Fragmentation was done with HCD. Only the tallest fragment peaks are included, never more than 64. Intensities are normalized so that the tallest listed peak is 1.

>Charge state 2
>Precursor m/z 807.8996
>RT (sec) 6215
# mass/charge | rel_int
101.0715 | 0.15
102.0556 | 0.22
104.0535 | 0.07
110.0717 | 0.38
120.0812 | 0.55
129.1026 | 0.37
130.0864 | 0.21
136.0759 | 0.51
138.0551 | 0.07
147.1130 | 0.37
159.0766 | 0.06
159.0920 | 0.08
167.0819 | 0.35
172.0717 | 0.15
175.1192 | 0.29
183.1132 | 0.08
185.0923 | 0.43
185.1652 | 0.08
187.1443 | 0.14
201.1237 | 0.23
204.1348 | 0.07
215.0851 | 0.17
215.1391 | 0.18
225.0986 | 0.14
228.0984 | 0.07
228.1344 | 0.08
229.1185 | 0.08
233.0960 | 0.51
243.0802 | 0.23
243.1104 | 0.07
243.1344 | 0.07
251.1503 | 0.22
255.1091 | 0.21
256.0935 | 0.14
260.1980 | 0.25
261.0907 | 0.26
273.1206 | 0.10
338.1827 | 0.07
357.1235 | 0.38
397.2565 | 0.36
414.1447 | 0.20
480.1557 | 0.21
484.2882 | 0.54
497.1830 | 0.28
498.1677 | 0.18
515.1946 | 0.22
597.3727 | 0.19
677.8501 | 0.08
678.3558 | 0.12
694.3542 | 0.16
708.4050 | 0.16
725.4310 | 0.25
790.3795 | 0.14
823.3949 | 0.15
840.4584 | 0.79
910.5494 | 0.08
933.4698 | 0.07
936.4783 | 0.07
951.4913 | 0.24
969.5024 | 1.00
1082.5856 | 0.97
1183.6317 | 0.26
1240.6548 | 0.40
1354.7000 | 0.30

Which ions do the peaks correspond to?
- 147.1130: y1
- 260.1980: y2
- 397.2565: y3
- 484.2882: y4
- 597.3727: y5
- 725.4310: y6
- 840.4584: y7
- 969.5024: y8
- 1082.5856: y9
- 1183.6317: y10
- 1240.6548: y11
- 1354.7000: y12
- 677.8501: y12 2+
- 261.0907: b2
- 129.1026: y1-H2O
- 130.0864: y1-NH3
- 708.4050: y6-NH3
- 951.4913: y8-H2O
- 243.0802: b2-H2O
- 357.1235: b3-H2O
- 414.1447: b4-H2O
- 515.1946: b5-H2O
- 102.0556: a1
- 233.0960: a2
- 159.0766: internal GT
- 172.0717: internal NG
- 183.1132: internal LS-H2O
- 187.1443: internal TL-CO
- 201.1237: internal LS
- 215.1391: internal TL
- 225.0986: internal SH
- 243.1344: internal LE
- 251.1503: internal HL
- 255.1091: internal NGT-H2O
- 273.1206: internal NGT
- 338.1827: internal LSH
- 101.0715: Q immonium
- 104.0535: M immonium
- 110.0717: H immonium
- 678.3558: y12 2+ iso1

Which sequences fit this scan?
EMNGTLEDQLSHLK
Estimated confidence: near certain

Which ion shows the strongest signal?
m/z: 969.5024 | Ion: y8 | Description: the last 8 residues (EDQLSHLK), charge 1+